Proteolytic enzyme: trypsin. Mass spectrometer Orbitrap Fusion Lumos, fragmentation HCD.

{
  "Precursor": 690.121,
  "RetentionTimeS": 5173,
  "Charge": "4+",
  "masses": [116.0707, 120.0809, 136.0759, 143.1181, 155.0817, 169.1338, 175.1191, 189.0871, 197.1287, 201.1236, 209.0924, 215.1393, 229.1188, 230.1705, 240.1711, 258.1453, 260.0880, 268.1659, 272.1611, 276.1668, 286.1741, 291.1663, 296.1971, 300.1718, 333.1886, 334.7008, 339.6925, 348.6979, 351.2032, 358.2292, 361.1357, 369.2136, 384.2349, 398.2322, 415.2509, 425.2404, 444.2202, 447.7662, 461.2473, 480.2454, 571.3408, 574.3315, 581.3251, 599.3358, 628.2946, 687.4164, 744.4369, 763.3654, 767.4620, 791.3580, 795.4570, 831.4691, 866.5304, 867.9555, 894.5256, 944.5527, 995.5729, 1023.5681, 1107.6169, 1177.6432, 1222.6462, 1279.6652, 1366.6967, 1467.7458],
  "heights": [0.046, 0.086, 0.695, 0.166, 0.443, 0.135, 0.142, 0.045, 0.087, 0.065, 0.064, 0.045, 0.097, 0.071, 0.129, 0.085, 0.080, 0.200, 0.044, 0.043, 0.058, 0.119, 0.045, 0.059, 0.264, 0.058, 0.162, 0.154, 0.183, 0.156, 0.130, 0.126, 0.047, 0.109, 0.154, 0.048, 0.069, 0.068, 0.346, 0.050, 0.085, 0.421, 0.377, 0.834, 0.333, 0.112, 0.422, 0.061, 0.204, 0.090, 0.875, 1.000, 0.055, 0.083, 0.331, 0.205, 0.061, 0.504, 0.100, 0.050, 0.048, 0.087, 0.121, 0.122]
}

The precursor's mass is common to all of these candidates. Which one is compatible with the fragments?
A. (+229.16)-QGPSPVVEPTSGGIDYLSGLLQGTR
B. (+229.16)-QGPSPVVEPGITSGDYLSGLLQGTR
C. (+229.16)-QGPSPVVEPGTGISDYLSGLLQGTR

The answer is B, (+229.16)-QGPSPVVEPGITSGDYLSGLLQGTR.

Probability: 0.99
Identified fragments: 831.47 y8+, 795.46 b6+, 599.34 b4+, 136.08 Y immonium, 1023.57 b8+, 155.08 internal GP, 744.44 y7+, 574.33 y5+, 581.33 b4-H2O+, 461.25 y4+, 894.53 b7+, 333.19 y3+, 944.55 y9+, 767.46 a6+, 268.17 internal PGI, 358.23 b1+, 415.25 b2+, 175.12 y1+, 169.13 internal PV-CO, 361.14 internal TSGD, 369.21 internal PGIT, 1467.75 y14+, 1366.70 y13+, 687.42 y6+, 1107.62 y10+, 229.12 internal VE, 197.13 internal PV, 1279.67 y12+, 571.34 a4+, 258.15 internal LSG, 867.96 y17++, 260.09 internal SGD, 230.17 intact tag, 444.22 y4-NH3+, 201.12 internal LS, 995.57 a8+, 866.53 a7+, 1177.64 b10+, 1222.65 y11+, 425.24 internal PVVE, 189.09 internal TS, 296.20 internal PVV, 215.14 internal IT, 272.16 internal GIT, 276.17 y2+